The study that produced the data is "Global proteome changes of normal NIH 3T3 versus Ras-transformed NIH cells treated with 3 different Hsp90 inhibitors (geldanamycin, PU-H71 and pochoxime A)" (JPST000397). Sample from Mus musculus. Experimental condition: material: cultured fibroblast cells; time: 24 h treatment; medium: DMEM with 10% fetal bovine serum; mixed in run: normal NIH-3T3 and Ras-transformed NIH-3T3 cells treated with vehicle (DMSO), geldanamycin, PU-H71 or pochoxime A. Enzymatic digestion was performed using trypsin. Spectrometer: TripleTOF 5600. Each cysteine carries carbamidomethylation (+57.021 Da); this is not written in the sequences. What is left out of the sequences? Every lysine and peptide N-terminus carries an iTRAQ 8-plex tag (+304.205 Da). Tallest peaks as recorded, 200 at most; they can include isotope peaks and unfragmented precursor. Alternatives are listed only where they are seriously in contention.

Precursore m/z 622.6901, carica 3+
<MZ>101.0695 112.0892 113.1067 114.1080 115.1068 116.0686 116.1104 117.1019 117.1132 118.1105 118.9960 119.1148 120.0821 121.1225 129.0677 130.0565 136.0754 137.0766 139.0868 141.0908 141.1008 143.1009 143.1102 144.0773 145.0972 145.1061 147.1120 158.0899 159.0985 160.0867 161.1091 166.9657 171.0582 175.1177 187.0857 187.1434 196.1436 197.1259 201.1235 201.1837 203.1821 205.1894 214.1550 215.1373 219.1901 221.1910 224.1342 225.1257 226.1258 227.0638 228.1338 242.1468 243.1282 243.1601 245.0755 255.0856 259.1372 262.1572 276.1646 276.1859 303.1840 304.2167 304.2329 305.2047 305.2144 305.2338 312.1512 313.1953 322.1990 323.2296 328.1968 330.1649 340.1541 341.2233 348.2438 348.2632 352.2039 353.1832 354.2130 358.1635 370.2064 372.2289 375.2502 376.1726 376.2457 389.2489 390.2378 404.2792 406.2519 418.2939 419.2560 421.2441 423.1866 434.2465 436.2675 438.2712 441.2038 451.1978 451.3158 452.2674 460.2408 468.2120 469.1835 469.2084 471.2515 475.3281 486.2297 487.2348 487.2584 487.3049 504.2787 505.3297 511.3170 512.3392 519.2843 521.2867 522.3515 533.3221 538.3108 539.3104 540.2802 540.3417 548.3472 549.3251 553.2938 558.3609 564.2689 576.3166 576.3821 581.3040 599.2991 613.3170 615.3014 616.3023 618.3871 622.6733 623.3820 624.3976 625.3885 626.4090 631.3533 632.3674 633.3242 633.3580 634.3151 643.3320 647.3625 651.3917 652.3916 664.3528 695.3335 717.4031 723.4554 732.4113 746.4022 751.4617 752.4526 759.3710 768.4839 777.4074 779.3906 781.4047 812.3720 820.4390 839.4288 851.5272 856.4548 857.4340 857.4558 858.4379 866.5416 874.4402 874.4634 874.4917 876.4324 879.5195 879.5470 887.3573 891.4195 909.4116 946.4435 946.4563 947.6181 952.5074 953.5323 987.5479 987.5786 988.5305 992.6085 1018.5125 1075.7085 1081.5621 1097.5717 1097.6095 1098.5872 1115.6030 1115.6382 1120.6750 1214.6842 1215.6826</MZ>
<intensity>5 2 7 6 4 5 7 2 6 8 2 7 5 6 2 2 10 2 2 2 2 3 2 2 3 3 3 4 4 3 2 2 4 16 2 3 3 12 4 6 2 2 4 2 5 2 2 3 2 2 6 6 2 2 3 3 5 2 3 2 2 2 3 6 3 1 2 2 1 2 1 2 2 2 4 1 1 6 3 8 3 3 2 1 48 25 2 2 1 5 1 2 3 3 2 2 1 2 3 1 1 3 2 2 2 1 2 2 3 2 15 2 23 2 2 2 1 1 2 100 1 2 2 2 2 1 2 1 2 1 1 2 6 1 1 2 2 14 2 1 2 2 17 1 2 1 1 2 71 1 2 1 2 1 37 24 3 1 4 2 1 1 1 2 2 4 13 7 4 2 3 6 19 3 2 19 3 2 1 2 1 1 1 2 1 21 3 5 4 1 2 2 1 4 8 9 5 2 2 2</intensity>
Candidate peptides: {"AYIVQLQIEDLTR": "99%"}
Modified residues: only the fixed ones | Molecular formula: C77[13C]7H140N21[15N]O25 | Mass error: -4.3 ppm | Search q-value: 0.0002 | Protein match: Splicing factor 1 (Sf1, Q64213) | Protein's organism: Mus musculus | Order not fixed by the main ion series: none
Assigned peaks: 101.0695 = Q immonium | 113.1067 = reporter | 114.1080 = reporter | 115.1068 = reporter | 116.1104 = reporter | 117.1019 = reporter | 117.1132 = reporter | 118.1105 = reporter | 119.1148 = reporter | 121.1225 = reporter | 136.0754 = Y immonium | 158.0899 = y1-NH3 | 175.1177 = y1 | 187.1434 = internal LT-CO | 197.1259 = internal LT-H2O | 214.1550 = internal QL-CO | 215.1373 = internal LT | 227.0638 = internal ED-H2O | 228.1338 = internal VQ | 242.1468 = internal QL | 245.0755 = internal ED | 259.1372 = y2-NH3 | 276.1646 = y2 | 312.1512 = internal DLT-H2O | 330.1649 = internal DLT | 370.2064 = internal QLQ | 372.2289 = y3-NH3 | 376.2457 = b1 | 389.2489 = y3 | 504.2787 = y4 | 511.3170 = a2 | 539.3104 = b2 | 615.3014 = y5-H2O | 616.3023 = y5-H2O M+1 | 624.3976 = a3 | 633.3242 = y5 | 652.3916 = b3 | 746.4022 = y6 | 751.4617 = b4 | 851.5272 = a5 | 856.4548 = y7-H2O | 857.4340 = y7-NH3 | 857.4558 = y7-H2O M+1 | 858.4379 = y7-NH3 M+1 | 874.4634 = y7 | 879.5195 = b5 | 987.5479 = y8 | 992.6085 = b6 | 1097.5717 = y9-H2O | 1098.5872 = y9-NH3 | 1115.6030 = y9 | 1120.6750 = b7 | 1214.6842 = y10